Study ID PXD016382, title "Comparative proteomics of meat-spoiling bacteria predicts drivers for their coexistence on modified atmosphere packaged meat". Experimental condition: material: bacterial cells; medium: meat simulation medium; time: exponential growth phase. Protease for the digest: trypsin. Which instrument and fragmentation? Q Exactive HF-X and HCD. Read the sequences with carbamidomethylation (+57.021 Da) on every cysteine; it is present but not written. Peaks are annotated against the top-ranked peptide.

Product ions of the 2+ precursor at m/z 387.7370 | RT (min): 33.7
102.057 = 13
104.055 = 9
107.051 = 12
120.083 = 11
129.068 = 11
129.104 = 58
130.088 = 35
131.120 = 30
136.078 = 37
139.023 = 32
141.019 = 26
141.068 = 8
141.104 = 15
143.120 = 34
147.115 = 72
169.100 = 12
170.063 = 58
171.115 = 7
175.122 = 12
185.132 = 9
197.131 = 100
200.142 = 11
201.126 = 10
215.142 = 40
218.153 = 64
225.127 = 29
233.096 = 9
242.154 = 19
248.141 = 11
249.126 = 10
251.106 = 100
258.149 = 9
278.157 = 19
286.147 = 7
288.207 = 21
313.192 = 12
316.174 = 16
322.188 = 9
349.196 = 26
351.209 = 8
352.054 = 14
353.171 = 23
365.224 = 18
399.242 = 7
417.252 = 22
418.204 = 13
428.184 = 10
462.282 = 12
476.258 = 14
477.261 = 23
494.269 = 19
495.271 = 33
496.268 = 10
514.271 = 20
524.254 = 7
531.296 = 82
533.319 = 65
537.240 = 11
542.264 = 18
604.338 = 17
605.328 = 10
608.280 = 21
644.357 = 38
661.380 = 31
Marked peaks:
m/z 147.115: y1 +K
m/z 218.153: y2 +A
m/z 349.196: y3 +M
m/z 462.282: y4 +L
m/z 533.319: y5 +A
m/z 661.380: y6 +Q
m/z 242.154: b2 +IQ
m/z 313.192: b3 +A
m/z 129.104: y1-H2O
m/z 130.088: y1-NH3
m/z 200.142: y2-H2O
m/z 201.126: y2-NH3
m/z 644.357: y6-NH3
m/z 225.127: b2-NH3
m/z 316.174: int ALM
m/z 104.055: immonium M
Sequence: IQALMAK
Probability: 99%
Other contenders: none
Modified residues: none | Calculated monoisotopic mass: 773.4469 Da | Precursor error: +16.1 ppm | Explained intensity: 32% | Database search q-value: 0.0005